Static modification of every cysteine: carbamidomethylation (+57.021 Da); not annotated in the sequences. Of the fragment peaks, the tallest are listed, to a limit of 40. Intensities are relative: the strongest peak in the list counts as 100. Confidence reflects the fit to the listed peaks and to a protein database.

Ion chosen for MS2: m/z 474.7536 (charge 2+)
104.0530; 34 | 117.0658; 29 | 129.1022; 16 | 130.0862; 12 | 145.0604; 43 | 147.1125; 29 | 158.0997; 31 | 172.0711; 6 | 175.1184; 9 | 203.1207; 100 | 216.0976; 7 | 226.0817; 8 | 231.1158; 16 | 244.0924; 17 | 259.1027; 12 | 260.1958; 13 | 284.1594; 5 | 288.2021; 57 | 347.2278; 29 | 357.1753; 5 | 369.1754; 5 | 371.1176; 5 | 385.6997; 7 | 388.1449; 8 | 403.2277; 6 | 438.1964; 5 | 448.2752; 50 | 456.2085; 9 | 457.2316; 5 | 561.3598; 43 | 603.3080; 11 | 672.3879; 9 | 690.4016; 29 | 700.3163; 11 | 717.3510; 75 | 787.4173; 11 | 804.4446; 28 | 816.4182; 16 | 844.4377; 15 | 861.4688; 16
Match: SGNELTSLK
How sure: confident
Modifications: none
Elemental formula: C39H69N11O16
Calculated monoisotopic mass: 947.4924 Da
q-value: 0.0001
Protein match: Histidine kinase/HSP90-like ATPase domain-containing protein (AXG93_4689s1050, A0A176WK91)
Taxon: Marchantia polymorpha
Residues whose order the peaks leave open: none
Fragment assignments:
104.0530; 34 = ? | 117.0658; 29 = a2 | 129.1022; 16 = y1-H2O | 130.0862; 12 = y1-NH3 | 145.0604; 43 = b2 | 147.1125; 29 = y1 | 158.0997; 31 = ? | 172.0711; 6 = int. GN | 175.1184; 9 = ? | 203.1207; 100 = ? | 216.0976; 7 = int. NE-CO | 226.0817; 8 = int. NE-H2O | 231.1158; 16 = ? | 244.0924; 17 = int. NE | 259.1027; 12 = b3 | 260.1958; 13 = y2 | 284.1594; 5 = ? | 288.2021; 57 = ? | 347.2278; 29 = y3 | 357.1753; 5 = int. NEL | 369.1754; 5 = ? | 371.1176; 5 = b4-NH3 | 385.6997; 7 = ? | 388.1449; 8 = b4 | 403.2277; 6 = ? | 438.1964; 5 = ? | 448.2752; 50 = y4 | 456.2085; 9 = ? | 457.2316; 5 = ? | 561.3598; 43 = y5 | 603.3080; 11 = ? | 672.3879; 9 = y6-H2O | 690.4016; 29 = y6 | 700.3163; 11 = ? | 717.3510; 75 = ? | 787.4173; 11 = y7-NH3 | 804.4446; 28 = y7 | 816.4182; 16 = ? | 844.4377; 15 = y8-NH3 | 861.4688; 16 = y8

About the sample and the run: The sample is from Marchantia polymorpha. Digest: trypsin. Which instrument and fragmentation? Q Exactive Plus and HCD.